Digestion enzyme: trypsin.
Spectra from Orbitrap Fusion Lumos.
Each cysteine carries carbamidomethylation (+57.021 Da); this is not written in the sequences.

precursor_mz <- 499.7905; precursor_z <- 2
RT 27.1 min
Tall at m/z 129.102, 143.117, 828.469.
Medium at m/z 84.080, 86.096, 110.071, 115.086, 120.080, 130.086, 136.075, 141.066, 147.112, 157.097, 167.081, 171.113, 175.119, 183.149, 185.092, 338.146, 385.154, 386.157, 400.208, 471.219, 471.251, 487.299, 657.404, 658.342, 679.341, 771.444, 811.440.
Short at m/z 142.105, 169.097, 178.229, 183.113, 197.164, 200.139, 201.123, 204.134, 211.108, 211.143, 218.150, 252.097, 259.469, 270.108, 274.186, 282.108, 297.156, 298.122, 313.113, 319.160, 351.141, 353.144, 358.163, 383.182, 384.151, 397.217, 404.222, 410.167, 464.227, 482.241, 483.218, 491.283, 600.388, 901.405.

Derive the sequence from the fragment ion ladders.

A precursor at m/z 499.7905 with charge 2+ means a neutral mass of 997.566 Da.

Start at 19.018 (water plus a proton) and follow the y series from the C-terminus:
y1 175.119: +156.101 = R
y2 274.186: +99.067 = V
y4 487.299: +213.113 = tentatively G + R, or N + V, order unknown
y5 600.388: +113.089 = L/I
y6 657.404: +57.016 = G
y7 771.444: +114.040 = N
y8 828.469: +57.025 = G
End of the y ladder to MH+: 170.10 = tentatively A + V, or G + L/I, order unknown

Reading, N- to C-terminus: [170.10 Da]GNGL[213.113 Da]VR (unresolved stretches are given as masses). Read L as L or I.

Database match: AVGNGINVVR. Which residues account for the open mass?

The gap of 170.10 is AV, calculated 170.106.
The gap of 213.113 is NV, calculated 213.111.
The whole peptide comes to 997.567 Da, against 997.566 measured.

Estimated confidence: 99%
Fragment ions: 86.096 immonium L/I, 143.117 a2, 171.113 b2, 175.119 y1, 200.139 a3, 274.186 y2, 487.299 y4, 491.283 precursor-17^2+, 600.388 y5, 657.404 y6, 771.444 y7, 811.440 y8-17, 828.469 y8